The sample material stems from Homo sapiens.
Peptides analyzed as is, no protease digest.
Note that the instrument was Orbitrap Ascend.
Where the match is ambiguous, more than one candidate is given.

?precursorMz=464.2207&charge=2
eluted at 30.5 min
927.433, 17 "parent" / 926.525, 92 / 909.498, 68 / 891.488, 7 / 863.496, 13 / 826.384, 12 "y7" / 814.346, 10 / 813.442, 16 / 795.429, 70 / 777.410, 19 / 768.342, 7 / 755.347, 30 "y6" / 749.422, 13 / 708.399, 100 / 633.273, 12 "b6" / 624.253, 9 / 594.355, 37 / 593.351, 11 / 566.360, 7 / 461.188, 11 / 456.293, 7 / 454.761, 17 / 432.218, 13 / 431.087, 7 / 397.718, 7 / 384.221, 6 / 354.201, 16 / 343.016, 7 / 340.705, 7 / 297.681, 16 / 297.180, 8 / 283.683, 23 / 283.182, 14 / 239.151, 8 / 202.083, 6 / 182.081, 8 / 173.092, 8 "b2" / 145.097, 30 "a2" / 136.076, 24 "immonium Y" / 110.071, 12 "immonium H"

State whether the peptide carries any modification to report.
None to report.

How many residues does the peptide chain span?
8 amino acid residues.

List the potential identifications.
TADAHHYL
Probability: 99%

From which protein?
Tyrosine-protein kinase JAK1 (JAK1, P23458), residues 416 to 423; it is shared, with other genes numbering 1.

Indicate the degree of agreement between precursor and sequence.
Against the calculated m/z of 464.2196, the error is +2.4 ppm.

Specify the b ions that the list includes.
b2 and b6.

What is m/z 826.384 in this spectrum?
The signal at m/z 826.384 is annotated y7: the last 7 residues (ADAHHYL), charge 1+.